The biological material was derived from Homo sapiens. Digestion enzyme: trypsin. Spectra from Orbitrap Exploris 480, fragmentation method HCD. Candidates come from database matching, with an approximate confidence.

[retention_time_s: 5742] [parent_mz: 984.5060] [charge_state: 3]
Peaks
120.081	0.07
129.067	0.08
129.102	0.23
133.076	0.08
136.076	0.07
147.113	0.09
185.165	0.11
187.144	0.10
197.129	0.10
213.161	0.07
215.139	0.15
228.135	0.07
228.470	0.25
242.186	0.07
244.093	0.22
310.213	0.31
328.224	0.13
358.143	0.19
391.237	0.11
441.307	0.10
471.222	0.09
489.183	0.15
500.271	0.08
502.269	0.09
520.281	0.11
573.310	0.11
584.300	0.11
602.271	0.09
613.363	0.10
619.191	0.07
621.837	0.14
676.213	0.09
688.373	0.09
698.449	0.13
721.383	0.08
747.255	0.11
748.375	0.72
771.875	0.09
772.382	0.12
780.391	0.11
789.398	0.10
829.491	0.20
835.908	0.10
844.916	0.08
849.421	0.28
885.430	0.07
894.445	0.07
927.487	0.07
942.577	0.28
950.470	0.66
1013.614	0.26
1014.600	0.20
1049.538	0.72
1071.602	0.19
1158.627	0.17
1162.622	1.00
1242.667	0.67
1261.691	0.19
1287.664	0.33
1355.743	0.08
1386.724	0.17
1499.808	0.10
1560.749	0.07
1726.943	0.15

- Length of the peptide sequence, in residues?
  28 residues.

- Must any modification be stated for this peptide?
  No reportable modification.

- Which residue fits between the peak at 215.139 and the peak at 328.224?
  The gap equals 113.085 and corresponds to leucine or isoleucine (L/I), which has a residue mass of 113.084.

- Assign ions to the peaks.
  y1 +K 147.113 | y3 +ML 391.237 | y4 +E 520.281 | y6 +PM 748.375 | y7 +T 849.421 | y8 +T 950.470 | y9 +V 1049.538 | y10 +I 1162.622 | y11 +V 1261.691 | b2 +LT 215.139 | b3 +L 328.224 | b4 +L 441.307 | b6 +KE 698.449 | b7 +M 829.491 | b8 +L 942.577 | b9 +A 1013.614 | y1-H2O 129.102 | y2-H2O 242.186 | y4-H2O 502.269 | b2-H2O 197.129 | b3-H2O 310.213 | b15-H2O^2 721.383 | a2 187.144 | internal AG 129.067 | internal VI-CO 185.165 | internal VI 213.161 | internal QV 228.135 | internal PME 358.143 | internal PMEM 489.183 | internal PMEML 602.271

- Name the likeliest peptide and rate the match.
  LTLLKEMLAGCGAGTCQVIVTTPMEMLK
Match probability: 99%

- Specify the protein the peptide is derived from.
  Mitochondrial glutamate carrier 1 (SLC25A22, Q9H936), residues 101 to 128.